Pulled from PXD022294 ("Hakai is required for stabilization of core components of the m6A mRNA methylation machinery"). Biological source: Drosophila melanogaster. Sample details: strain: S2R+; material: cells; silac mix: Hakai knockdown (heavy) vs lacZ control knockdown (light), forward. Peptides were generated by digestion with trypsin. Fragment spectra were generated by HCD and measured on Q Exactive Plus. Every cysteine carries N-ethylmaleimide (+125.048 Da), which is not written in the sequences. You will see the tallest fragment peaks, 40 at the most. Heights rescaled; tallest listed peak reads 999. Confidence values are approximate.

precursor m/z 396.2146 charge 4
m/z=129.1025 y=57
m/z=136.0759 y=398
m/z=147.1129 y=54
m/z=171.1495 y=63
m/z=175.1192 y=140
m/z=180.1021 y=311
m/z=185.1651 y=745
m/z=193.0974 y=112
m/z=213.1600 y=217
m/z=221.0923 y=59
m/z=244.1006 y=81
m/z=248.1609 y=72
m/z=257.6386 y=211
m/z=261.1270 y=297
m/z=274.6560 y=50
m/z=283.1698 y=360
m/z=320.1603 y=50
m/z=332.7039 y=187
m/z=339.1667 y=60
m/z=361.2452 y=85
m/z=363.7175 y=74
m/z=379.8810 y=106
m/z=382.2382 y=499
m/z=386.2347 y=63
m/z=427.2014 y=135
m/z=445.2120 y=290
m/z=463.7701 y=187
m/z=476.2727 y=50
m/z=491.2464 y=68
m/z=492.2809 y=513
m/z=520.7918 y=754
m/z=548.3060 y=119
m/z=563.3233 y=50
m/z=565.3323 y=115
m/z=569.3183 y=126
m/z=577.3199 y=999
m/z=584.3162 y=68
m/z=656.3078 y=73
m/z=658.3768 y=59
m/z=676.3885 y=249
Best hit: IM(+15.99)PSPGGYVVPHRR, probability 0.99
PTMs: oxidation on M2
Monoisotopic mass: 1580.8246 Da
Error: +3.0 ppm
Backbone bonds with an ion: 9 of 13
Observed mass: 1580.829 Da
Order not fixed by the main ion series: I1-M2, P3-S4, P11-R13
Peak identities: 136.0759: imm(Y), 175.1192: y1, 193.0974: int. GY-28, 221.0923: int. GY, 261.1270: b2, 274.6560: y4-17^2+, 283.1698: y4^2+, 320.1603: int. GYV, 332.7039: y5^2+, 339.1667: int. PSPG, 379.8810: y10^3+, 382.2382: y6^2+, 427.2014: b4-18, 445.2120: b4, 463.7701: y7^2+, 492.2809: y8^2+, 520.7918: y9^2+, 548.3060: y4-17, 565.3323: y4, 569.3183: y10^2+, 656.3078: b7